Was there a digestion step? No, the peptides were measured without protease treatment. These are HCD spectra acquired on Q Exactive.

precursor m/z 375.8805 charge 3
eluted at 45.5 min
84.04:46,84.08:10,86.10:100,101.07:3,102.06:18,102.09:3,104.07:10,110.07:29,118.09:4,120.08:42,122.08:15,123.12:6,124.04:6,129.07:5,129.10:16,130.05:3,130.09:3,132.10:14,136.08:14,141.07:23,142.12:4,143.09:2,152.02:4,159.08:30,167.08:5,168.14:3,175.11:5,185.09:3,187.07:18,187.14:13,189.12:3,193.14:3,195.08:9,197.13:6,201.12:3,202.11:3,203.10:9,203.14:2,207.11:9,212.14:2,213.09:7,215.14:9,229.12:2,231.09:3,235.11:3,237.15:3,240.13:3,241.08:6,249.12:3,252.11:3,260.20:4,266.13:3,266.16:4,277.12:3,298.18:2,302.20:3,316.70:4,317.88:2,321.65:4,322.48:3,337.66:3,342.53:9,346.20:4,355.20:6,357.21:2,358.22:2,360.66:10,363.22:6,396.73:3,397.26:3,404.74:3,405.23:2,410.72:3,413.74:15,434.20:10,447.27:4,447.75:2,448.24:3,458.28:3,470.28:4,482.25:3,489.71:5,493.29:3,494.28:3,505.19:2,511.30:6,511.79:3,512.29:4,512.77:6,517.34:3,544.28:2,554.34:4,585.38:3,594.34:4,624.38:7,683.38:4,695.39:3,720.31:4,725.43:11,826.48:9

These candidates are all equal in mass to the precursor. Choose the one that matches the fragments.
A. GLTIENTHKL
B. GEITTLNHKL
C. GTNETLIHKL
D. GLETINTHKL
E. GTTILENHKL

Result: B, GEITTLNHKL. Match counts for b and y ions: 3 for A, 10 for B, 4 for C, 7 for D and 5 for E.

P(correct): 0.99
Annotation: [(86.10, "immonium L/I"), (84.04, "immonium E-H2O"), (159.08, "a2+"), (110.07, "immonium H"), (102.06, "immonium E"), (187.07, "b2+"), (413.74, "y7++"), (132.10, "y1+"), (725.43, "y6+"), (84.08, "immonium K-NH3"), (826.48, "y7+"), (624.38, "y5+"), (511.30, "y4+"), (363.22, "y6++"), (470.28, "y8++"), (260.20, "y2+"), (404.74, "y7-H2O++"), (493.29, "y4-H2O+")]